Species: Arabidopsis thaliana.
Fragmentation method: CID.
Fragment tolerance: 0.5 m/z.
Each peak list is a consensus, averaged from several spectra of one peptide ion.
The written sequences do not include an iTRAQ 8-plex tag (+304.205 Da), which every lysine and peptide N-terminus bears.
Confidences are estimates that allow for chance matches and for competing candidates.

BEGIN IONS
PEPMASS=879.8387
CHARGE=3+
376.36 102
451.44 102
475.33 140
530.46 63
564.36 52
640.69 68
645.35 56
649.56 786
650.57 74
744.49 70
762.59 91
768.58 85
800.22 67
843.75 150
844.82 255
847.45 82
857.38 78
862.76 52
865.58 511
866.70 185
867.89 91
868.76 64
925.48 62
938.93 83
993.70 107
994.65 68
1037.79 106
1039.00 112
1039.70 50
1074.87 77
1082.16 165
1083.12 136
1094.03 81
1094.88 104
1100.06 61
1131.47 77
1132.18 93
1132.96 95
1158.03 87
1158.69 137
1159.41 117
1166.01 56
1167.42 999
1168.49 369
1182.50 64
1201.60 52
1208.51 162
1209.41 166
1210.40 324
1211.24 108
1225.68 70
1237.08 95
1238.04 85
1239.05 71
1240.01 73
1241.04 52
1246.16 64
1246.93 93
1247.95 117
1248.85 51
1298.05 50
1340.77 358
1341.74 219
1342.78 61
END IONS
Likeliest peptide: AVSTVYNGEDKPGFLK
Certainty: 99%
Modified residues: only the fixed ones
Formula: C99[13C]21H193N28[15N]3O34
Cleavages seen: 12 of 15
From protein: Rhodanese-like domain-containing protein 4, chloroplastic (STR4, Q9M158)
Protein positions: 174-189
Protein's organism: Arabidopsis thaliana
Residues whose order the peaks leave open: T4-V5, G8-E9, G13-F14
Peak labels: 376.36 (b1) | 451.44 (y1) | 475.33 (b2) | 564.36 (y2) | 649.56 (y6^2+) | 744.49 (b5-H2O) | 762.59 (b5) | 768.58 (y4) | 800.22 (y9^2+) | 865.58 (y5) | 866.70 (y5 M+1) | 925.48 (b6) | 938.93 (y11^2+) | 1037.79 (b14^2+) | 1039.00 (y13^2+) | 1039.70 (b7) | 1082.16 (y14^2+) | 1094.03 (b15^2+) | 1225.68 (b9) | 1298.05 (y6) | 1340.77 (b10) | 1341.74 (b10 M+1)